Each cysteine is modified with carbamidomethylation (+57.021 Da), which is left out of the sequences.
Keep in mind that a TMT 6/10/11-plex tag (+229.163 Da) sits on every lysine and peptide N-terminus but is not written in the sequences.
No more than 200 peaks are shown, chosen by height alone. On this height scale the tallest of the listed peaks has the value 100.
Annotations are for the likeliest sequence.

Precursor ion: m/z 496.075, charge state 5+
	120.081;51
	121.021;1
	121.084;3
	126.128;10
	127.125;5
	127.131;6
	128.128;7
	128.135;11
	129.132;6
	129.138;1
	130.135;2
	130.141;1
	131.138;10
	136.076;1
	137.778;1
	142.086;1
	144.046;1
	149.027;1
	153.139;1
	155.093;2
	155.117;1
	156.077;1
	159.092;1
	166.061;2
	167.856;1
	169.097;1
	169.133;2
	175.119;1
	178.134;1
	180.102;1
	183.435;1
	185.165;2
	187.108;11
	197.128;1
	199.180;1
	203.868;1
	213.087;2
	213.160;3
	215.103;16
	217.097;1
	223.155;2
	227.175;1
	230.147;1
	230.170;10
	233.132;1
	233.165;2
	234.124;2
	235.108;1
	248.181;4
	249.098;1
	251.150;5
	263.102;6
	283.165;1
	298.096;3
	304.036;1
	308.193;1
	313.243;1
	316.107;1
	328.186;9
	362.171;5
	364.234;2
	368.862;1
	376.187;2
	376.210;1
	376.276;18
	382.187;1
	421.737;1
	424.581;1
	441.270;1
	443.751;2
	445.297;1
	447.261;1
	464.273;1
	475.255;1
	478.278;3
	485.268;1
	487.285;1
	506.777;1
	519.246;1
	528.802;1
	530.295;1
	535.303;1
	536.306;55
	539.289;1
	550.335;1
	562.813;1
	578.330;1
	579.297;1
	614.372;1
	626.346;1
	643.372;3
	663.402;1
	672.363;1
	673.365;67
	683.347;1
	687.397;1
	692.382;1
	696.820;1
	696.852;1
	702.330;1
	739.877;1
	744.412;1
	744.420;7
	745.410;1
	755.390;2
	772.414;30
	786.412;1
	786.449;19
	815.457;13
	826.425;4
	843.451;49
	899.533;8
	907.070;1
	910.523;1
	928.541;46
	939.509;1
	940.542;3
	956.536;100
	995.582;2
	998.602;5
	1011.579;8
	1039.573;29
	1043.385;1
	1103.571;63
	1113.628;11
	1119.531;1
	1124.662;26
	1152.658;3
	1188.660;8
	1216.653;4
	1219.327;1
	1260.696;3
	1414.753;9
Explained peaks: y1 +K (376.276), y2 +C (536.306), y3 +H (673.365), y4 +I (786.449), y5 +L (899.533), y6 +V (998.602), y7 +D (1113.628), y8 +F (1260.696), y9++ +L (687.397), b3 +QRQ(+0.98) (643.372), b4 +E (772.414), b5 +A (843.451), b6 +L (956.536), b7 +M(+15.99) (1103.571), b8 +L (1216.653), b10++ +FD (739.877), b3-NH3 (626.346), b4-NH3 (755.390), b5-NH3 (826.425), b6-NH3 (939.509), b7-CH4SO (1039.573), b8-CH4SO (1152.658), b10-CH4SO (1414.753), a4 (744.420), a5 (815.457), a6 (928.541), a8 (1188.660), internal VL-CO (185.165), internal DV-CO (187.108), internal LI-CO (199.180), internal VL (213.160), internal DV (215.103), internal IH-CO (223.155), internal LI (227.175), internal FD-CO (235.108), internal IH (251.150), internal FD (263.102), internal HC (298.096), internal DVL (328.186), internal FDV (362.171), internal LIH (364.234), internal LFD (376.187), internal DVLI (441.270), internal LFDV (475.255), imm F (120.081), intact tag (230.170), reporter (126.128), reporter (127.125), reporter (127.131), reporter (128.128), reporter (128.135), reporter (129.132), reporter (129.138), reporter (130.135), reporter (130.141), reporter (131.138), imm F M+1 (121.084)
Candidate: QRQ(+0.98)EALM(+15.99)LFDVLIHCK
Confidence: fair, 70%
Alternatives: QR(+0.98)QEALM(+15.99)LFDVLIHCK (speculative, 20%); Q(+0.98)RQEALM(+15.99)LFDVLIHCK (speculative, 10%)
The peaks do not settle the modification site.

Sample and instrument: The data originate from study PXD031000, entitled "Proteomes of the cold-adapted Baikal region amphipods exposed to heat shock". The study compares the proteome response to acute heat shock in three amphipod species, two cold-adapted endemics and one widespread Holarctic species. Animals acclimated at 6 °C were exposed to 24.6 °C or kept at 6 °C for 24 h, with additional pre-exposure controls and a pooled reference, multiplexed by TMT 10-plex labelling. Recorded for this sample: organism: Gammarus lacustris; material: whole body; mixed conditions: heat shock (24.6 °C, 24 h), control 6 °C before and after exposition, pooled reference. The peptides come from proteins digested with trypsin. Spectrometer: Q Exactive. The software merged each recognised isotope cluster into one peak at charge 1.